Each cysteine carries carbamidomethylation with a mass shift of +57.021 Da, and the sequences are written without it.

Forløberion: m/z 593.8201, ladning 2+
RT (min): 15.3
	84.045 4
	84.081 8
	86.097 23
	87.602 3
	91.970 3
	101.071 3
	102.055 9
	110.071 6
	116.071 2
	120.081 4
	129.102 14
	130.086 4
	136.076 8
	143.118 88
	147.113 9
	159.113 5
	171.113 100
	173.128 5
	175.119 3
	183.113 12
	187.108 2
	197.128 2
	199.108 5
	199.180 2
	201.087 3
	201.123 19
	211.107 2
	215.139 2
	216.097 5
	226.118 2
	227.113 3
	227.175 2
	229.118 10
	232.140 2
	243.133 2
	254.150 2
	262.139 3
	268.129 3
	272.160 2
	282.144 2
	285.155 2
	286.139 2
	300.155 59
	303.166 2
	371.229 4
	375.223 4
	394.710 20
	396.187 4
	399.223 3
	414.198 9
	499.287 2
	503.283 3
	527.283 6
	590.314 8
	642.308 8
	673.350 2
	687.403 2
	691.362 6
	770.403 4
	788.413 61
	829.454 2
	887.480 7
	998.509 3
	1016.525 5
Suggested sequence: AVEVPTSQLDK
Match confidence: almost certain, 99%
Modified residues: none; Calculated monoisotopic mass: 1185.6241 Da; Error: +1.3 ppm; Bond coverage: 9 of 10; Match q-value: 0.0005; Precursor neutral mass: 1185.626 Da; Order taken from the database: A1-V2
Explained peaks:
	84.045 4 [Imm-E-H2O]
	84.081 8 [Imm-K-NH3]
	86.097 23 [Imm-L/I]
	87.602 3 [?]
	91.970 3 [?]
	101.071 3 [Imm-Q]
	102.055 9 [Imm-E]
	110.071 6 [?]
	116.071 2 [?]
	120.081 4 [?]
	129.102 14 [y1-H2O+]
	130.086 4 [y1-NH3+]
	136.076 8 [?]
	143.118 88 [a2+]
	147.113 9 [y1+]
	159.113 5 [?]
	171.113 100 [b2+]
	173.128 5 [?]
	175.119 3 [?]
	183.113 12 [?]
	187.108 2 [?]
	197.128 2 [internal-VP]
	199.108 5 [internal-PT]
	199.180 2 [?]
	201.087 3 [?]
	201.123 19 [internal-VE-CO]
	211.107 2 [internal-VE-H2O]
	215.139 2 [?]
	216.097 5 [internal-SQ]
	226.118 2 [?]
	227.113 3 [?]
	227.175 2 [?]
	229.118 10 [internal-VE]
	232.140 2 [?]
	243.133 2 [?]
	254.150 2 [?]
	262.139 3 [y2+]
	268.129 3 [internal-PTS-H2O]
	272.160 2 [a3+]
	282.144 2 [b3-H2O+]
	285.155 2 [?]
	286.139 2 [internal-PTS]
	300.155 59 [b3+]
	303.166 2 [?]
	371.229 4 [a4+]
	375.223 4 [y3+]
	394.710 20 [y7++]
	396.187 4 [?]
	399.223 3 [b4+]
	414.198 9 [internal-PTSQ]
	499.287 2 [?]
	503.283 3 [y4+]
	527.283 6 [internal-PTSQL]
	590.314 8 [y5+]
	642.308 8 [internal-PTSQLD]
	673.350 2 [y6-H2O+]
	687.403 2 [?]
	691.362 6 [y6+]
	770.403 4 [y7-H2O+]
	788.413 61 [y7+]
	829.454 2 [?]
	887.480 7 [y8+]
	998.509 3 [y9-H2O+]
	1016.525 5 [y9+]

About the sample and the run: enzyme=trypsin. The fragmentation method was HCD, and the measurements were made on Q Exactive.